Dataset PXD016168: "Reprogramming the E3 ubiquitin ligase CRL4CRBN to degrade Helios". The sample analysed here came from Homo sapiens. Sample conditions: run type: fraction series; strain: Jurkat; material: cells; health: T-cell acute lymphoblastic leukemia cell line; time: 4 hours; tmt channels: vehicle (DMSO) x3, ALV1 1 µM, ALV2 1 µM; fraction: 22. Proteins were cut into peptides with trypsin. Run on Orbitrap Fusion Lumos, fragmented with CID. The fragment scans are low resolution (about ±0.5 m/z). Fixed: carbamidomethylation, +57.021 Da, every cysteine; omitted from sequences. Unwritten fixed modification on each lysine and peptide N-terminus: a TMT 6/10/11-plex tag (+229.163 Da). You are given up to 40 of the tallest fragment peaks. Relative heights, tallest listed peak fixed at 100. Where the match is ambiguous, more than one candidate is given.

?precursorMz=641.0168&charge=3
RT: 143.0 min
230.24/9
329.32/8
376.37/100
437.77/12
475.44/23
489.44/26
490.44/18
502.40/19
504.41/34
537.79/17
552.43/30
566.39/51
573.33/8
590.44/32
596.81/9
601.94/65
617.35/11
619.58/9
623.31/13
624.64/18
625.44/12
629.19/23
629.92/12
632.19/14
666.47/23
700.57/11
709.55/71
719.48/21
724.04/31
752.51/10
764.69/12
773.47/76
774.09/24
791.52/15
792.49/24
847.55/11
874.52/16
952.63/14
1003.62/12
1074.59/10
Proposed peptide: ALEM[Oxidation]AIEAGAEDVK (0.99)
Mods: oxidation on M4
Formula: C77[13C]8H143N17[15N]2O28S
Intensity explained: 54%
Bond coverage: 8 of 13
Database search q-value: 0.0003
Species: Homo sapiens
Observed mass: 1920.029 Da
Identified fragments:
  376.37 y1+
  475.44 y2+
  502.40 b7++
  537.79 b8++
  566.39 b9++
  573.33 y3-NH3+
  590.44 y3+
  601.94 b10++
  666.47 b11++
  719.48 y4+
  724.04 b12++
  773.47 b13++
  847.55 y6+
  874.52 b6+
  1003.62 b7+
  1074.59 b8+